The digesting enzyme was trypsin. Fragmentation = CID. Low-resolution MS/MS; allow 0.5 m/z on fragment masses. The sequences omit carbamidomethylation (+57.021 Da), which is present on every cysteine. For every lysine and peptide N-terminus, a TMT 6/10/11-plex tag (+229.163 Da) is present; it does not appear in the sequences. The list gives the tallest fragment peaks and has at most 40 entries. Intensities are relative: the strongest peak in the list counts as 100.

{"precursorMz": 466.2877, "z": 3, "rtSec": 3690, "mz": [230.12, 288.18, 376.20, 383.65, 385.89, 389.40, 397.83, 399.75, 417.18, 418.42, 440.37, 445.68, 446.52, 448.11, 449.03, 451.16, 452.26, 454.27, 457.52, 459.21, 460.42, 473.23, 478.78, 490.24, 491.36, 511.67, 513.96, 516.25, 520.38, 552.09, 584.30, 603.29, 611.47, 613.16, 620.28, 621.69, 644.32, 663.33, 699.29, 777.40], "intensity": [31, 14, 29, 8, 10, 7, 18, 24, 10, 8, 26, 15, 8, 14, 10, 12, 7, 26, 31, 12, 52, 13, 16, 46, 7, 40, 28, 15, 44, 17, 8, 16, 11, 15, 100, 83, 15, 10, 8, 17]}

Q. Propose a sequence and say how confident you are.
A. RFFNLNK
Probability correct: 0.95

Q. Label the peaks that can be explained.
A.
376.20 y1
490.24 y2
603.29 y3
397.83 b4++
454.27 b5++
511.67 b6++
473.23 y2-NH3
516.25 b2-NH3
663.33 b3-NH3
460.42 precursor-H2O+++
491.36 y2 iso1

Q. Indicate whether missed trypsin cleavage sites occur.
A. The count is 1, after R1.

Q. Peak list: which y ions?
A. y1, y2 and y3.

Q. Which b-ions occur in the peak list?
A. b4, b5 and b6.